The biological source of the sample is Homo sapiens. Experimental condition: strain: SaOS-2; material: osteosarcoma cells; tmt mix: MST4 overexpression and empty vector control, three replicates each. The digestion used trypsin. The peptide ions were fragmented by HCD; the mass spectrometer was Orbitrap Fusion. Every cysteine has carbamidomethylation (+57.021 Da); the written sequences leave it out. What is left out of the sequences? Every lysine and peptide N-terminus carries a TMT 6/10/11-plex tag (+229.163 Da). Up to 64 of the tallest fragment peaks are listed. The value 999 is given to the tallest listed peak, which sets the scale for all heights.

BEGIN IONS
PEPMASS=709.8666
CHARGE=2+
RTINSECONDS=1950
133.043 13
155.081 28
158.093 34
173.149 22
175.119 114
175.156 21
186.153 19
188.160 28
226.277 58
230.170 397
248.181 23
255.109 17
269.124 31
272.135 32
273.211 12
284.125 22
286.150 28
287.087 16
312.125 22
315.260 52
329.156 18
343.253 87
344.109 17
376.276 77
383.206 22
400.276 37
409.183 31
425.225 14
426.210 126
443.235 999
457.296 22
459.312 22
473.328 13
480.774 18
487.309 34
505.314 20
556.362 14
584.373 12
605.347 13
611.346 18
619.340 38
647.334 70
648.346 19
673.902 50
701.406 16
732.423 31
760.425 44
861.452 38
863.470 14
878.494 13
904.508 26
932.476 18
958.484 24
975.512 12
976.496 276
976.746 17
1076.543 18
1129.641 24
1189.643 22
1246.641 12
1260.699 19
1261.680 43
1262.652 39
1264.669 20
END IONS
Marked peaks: {"y4+": 443.235, "tag ion": 230.170, "b7+": 976.496, "y4-NH3+": 426.210, "y1+": 175.119, "b1+": 343.253, "b4+": 647.334, "a1+": 315.260, "b5+": 760.425, "a4+": 619.340, "b2+": 400.276, "y1-NH3+": 158.093, "b3+": 487.309, "y2-NH3+": 272.135, "a5+": 732.423, "int(PGN)": 269.124, "int(PG)": 155.081, "b7-H2O+": 958.484, "a3+": 459.312, "y3-NH3+": 329.156, "y4-H2O+": 425.225, "C(cam) immonium": 133.043}
Best match: LGSCITDPGNR - firm
Molecular formula: C55[13C]4H100N17[15N]O20S
Precursor error: -0.0 ppm
Explained intensity: 72%
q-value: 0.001
Protein: Gametogenetin-binding protein 2 (GGNBP2, Q9H3C7)
Protein positions: 551-561
Taxon: Homo sapiens
Measured neutral mass: 1417.719 Da
Residues whose order the peaks leave open: T6-D7, P8-N10